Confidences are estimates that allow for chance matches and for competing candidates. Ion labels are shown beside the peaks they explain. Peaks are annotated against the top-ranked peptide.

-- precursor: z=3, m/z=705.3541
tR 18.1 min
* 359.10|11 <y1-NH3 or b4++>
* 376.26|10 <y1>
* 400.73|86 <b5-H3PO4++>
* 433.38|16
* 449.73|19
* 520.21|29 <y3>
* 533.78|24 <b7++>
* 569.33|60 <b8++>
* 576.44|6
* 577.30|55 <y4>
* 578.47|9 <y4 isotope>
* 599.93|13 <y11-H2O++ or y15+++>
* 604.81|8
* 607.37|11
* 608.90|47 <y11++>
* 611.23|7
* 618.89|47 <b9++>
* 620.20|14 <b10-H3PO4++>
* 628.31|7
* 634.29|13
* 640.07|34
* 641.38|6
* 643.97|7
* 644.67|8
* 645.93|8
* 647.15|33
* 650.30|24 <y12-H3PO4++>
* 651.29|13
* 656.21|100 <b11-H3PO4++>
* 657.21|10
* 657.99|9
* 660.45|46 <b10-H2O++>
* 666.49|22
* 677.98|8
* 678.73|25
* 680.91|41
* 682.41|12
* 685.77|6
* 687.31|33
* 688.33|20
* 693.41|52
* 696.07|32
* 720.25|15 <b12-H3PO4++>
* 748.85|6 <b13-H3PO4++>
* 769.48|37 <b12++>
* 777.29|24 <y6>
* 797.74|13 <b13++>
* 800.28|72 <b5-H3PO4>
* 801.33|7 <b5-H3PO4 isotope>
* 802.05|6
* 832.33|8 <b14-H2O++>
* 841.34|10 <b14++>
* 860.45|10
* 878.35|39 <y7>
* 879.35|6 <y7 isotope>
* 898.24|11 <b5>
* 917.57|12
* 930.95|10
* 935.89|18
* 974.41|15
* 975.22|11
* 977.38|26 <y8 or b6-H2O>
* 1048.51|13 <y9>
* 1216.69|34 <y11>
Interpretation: [+229.1629]-SERDT[+79.9663]PAAVTAEGSGK[+229.1629], probability 95%
Molecular formula: C79[13C]8H147N22[15N]2O34P; Monoisotopic mass: 2113.0458 Da; Precursor error: -2.5 ppm; Protein: Zinc finger homeobox protein 4 (ZFHX4, Q86UP3); Position in protein: 1259-1274; Observed mass: 2113.040 Da; Residues whose order the peaks leave open: S1-T5, P6-A7, A11-E12

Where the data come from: This sample is of Homo sapiens origin. Sample details: strain: HEK293T; material: cells; extract: phosphopeptide enrichment (Fe-NTA); fraction: 3. The proteins underwent trypsin digestion. Fragmentation: CID; instrument: Orbitrap Fusion Lumos. Expect fragment mass errors of up to 0.5 m/z.